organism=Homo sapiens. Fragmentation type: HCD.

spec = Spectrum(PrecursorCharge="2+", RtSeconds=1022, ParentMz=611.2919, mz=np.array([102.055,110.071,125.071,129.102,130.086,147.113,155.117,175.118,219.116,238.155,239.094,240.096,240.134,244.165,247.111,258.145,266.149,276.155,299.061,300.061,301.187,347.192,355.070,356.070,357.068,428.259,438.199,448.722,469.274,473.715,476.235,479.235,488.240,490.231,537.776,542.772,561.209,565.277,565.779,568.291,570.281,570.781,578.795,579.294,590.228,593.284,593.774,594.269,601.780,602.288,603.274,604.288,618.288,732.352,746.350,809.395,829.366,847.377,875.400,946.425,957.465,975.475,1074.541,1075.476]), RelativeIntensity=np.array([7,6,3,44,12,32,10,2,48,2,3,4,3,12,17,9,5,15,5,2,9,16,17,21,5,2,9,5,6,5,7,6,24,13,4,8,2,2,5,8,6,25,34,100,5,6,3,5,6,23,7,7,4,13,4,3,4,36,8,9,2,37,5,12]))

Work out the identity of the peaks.
147.113 y1 +K; 276.155 y2 +E; 347.192 y3 +A; 476.235 y4 +E; 604.288 y5 +Q; 732.352 y6 +Q; 847.377 y7 +D; 975.475 y8 +K; 488.240 y8 2+; 1074.541 y9 +V; 537.776 y9 2+; 247.111 b2 +M(+15.99)V; 490.231 b4 +KD; 618.288 b5 +Q; 746.350 b6 +Q; 875.400 b7 +E; 438.199 b7 2+; 946.425 b8 +A; 473.715 b8 2+; 1075.476 b9 +E; 129.102 y1-H2O; 130.086 y1-NH3; 258.145 y2-H2O; 829.366 y7-H2O; 957.465 y8-H2O; 479.235 y8-H2O 2+; 219.116 a2; 579.294 precursor-CH4SO 2+; 602.288 precursor-H2O 2+; 102.055 imm. E

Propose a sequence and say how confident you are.
M(+15.99)VKDQQEAEK (confidence 99%)